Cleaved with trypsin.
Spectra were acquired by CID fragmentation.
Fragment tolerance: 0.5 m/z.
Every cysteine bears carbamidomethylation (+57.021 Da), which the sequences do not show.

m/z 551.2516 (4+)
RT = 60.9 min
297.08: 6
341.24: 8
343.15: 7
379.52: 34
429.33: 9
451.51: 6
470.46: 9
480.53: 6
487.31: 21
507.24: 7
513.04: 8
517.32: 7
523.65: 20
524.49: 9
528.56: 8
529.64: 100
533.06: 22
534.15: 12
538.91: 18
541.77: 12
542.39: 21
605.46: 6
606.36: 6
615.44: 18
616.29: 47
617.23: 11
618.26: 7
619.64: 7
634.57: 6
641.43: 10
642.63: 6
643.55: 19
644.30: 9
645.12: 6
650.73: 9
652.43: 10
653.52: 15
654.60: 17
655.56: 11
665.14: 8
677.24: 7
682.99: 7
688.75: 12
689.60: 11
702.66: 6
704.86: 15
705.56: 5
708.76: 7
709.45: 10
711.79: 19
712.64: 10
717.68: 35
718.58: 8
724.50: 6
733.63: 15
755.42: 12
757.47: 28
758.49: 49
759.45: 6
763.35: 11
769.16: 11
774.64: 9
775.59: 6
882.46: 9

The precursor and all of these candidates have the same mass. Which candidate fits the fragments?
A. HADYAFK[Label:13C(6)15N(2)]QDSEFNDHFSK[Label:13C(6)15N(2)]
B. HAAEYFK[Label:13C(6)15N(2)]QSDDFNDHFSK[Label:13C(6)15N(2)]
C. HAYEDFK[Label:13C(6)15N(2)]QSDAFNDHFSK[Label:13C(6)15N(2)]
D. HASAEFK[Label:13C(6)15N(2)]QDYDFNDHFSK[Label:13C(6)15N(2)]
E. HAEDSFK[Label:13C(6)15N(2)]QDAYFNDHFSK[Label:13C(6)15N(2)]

HAYEDFK[Label:13C(6)15N(2)]QSDAFNDHFSK[Label:13C(6)15N(2)], listed as C. For the b and y ions, the match counts are 14 for A, 10 for B, 18 for C, 13 for D and 14 for E.

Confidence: 99%
Fragment ions: 487.31 y8++, 529.64 y13+++, 615.44 b10++, 616.29 b5+, 617.23 b5+ iso1, 641.43 y5+, 650.73 b11++, 652.43 y11++, 724.50 b12++, 755.42 y6+, 763.35 b6+, 882.46 b7-NH3+